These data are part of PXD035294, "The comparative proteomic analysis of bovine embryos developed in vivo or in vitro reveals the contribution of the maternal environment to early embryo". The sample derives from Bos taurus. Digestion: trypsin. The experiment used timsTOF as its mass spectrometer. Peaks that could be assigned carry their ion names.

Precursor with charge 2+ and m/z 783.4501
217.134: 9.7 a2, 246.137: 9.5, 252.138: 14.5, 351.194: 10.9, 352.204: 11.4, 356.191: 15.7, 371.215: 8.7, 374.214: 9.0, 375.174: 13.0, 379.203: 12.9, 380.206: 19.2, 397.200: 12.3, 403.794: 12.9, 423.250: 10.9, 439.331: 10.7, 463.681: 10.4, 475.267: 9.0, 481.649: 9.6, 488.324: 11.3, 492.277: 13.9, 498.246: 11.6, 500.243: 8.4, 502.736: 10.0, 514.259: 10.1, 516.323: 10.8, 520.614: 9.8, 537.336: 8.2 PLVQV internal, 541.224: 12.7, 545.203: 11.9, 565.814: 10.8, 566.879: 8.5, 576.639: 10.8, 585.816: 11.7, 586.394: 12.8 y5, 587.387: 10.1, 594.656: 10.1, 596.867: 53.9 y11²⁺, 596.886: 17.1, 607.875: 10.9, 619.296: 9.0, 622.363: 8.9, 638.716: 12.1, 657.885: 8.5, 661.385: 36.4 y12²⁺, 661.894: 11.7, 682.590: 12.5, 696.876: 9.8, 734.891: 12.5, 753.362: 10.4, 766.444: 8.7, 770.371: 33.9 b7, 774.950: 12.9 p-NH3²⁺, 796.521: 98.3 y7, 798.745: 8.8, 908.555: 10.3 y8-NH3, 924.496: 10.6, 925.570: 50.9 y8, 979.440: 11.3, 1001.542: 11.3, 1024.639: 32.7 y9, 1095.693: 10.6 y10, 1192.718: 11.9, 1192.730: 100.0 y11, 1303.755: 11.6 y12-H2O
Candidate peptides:
1. LMEPAVEPLVQVLK 99%
Mods: none; Formula: C72H124N16O20S; Intensity explained: 46%; Taxon: Bos taurus